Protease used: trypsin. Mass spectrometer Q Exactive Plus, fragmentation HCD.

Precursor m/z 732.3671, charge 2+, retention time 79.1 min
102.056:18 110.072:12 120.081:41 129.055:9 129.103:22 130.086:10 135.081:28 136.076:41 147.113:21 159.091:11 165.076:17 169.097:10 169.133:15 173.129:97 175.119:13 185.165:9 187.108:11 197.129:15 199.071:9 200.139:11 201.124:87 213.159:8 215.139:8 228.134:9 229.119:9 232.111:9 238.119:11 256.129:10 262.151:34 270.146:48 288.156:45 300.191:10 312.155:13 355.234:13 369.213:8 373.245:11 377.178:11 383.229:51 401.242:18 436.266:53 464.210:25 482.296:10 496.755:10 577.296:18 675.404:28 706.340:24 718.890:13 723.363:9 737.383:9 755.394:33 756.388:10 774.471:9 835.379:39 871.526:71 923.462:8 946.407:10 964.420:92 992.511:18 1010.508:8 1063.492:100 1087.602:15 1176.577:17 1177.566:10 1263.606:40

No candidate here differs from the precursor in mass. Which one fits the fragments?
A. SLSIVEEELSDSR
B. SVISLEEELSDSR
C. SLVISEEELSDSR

The answer is A. b and y ions matched in the spectrum: 14 for A, 10 for B and 11 for C.

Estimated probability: 99%
Assigned peaks: 102.056 immonium E; 173.129 a_2; 175.119 y_1; 185.165 internal IV-CO; 201.124 b_2; 213.159 internal IV; 229.119 internal VE; 262.151 y_2; 270.146 b_3-H2O; 288.156 b_3; 300.191 internal SIV; 373.245 a_4; 377.178 y_3; 383.229 b_4-H2O; 401.242 b_4; 464.210 y_4; 482.296 b_5-H2O; 577.296 y_5; 706.340 y_6; 723.363 prec-H2O^2; 835.379 y_7; 946.407 y_8-H2O; 964.420 y_8; 1063.492 y_9; 1176.577 y_10; 1263.606 y_11